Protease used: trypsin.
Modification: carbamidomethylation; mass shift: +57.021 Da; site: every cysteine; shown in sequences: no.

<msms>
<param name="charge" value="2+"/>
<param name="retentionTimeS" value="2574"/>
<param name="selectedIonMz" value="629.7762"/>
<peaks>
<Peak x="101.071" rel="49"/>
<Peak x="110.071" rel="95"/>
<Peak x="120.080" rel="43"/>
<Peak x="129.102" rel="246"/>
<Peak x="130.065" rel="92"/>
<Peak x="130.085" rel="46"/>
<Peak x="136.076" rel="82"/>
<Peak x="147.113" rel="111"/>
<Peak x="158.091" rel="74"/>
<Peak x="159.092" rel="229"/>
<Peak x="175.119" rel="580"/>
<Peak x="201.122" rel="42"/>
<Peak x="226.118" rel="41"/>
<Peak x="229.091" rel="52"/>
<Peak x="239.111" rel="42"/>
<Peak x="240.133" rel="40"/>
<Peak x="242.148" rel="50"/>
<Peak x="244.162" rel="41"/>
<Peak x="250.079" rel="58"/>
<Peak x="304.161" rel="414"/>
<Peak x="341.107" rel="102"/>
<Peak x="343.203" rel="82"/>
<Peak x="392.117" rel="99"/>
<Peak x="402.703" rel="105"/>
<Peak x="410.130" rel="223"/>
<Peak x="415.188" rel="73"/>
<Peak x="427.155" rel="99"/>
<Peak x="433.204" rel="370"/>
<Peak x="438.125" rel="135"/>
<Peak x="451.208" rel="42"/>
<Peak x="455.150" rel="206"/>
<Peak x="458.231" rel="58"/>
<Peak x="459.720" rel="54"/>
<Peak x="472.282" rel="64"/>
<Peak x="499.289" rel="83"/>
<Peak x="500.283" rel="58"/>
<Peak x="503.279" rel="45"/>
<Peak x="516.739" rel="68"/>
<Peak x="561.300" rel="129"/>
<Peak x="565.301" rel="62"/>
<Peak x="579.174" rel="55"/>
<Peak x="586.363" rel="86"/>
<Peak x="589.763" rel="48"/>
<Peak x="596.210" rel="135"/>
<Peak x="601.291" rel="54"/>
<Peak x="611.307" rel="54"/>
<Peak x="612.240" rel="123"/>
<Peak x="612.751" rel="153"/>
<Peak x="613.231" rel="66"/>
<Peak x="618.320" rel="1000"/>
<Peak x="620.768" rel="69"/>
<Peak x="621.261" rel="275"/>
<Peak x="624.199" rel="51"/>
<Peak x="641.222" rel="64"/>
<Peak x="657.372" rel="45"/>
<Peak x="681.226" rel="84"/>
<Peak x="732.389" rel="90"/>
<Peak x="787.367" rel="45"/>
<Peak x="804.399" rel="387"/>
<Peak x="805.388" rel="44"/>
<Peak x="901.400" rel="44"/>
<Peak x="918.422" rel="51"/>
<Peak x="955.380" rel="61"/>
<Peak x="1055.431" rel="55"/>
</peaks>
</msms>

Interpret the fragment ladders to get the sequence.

The neutral mass calculated from the precursor m/z 629.7762 and charge 2+ is 1257.538 Da.

Series: y; read from: C-terminus; start: water plus a proton (19.018):
y1 175.119: +156.101 = R
y2 304.161: +129.042 = E
y3 433.204: +129.043 = E
y4 561.300: +128.096 = K
y5 618.320: +57.020 = G
y6 804.399: +186.079 = W
Beyond the last y ion, up to the whole peptide (MH+): 454.15 = a stretch of undetermined residues

b series, reading in from the N-terminus, initial value a proton (1.007):
b? 341.107: +340.100 = a stretch of undetermined residues
b? 455.150: +114.043 = N
b? 641.222: +186.072 = W
b? 955.380: +314.158 = tentatively K + W, order unknown
The last b ion falls 285.15 short of MH+ minus water, which corresponds to tentatively E + R, or V + W, order unknown

That gives {340.100}NWGKEER; these steps do not settle the rest.

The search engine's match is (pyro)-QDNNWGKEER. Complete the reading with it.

The gap of 340.100 is (pyro)-QDN, calculated 340.102.
The peptide's calculated mass is 1257.537 Da.

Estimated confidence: high
What each peak is: imm. Q (101.071), y1-NH3+ (158.091), imm. W (159.092), y1+ (175.119), internal-NN (229.091), y2+ (304.161), b3+ (341.107), y6++ (402.703), y3-H2O+ (415.188), a4+ (427.155), y3+ (433.204), b4-NH3+ (438.125), y7-NH3++ (451.208), b4+ (455.150), y7++ (459.720), y8++ (516.739), y4+ (561.300), y5-NH3+ (601.291), a5+ (613.231), y5+ (618.320), precursor-H2O++ (620.768), precursor-NH3++ (621.261), b5-NH3+ (624.199), b5+ (641.222), b6-NH3+ (681.226), y6-NH3+ (787.367), y6+ (804.399), b8+ (955.380)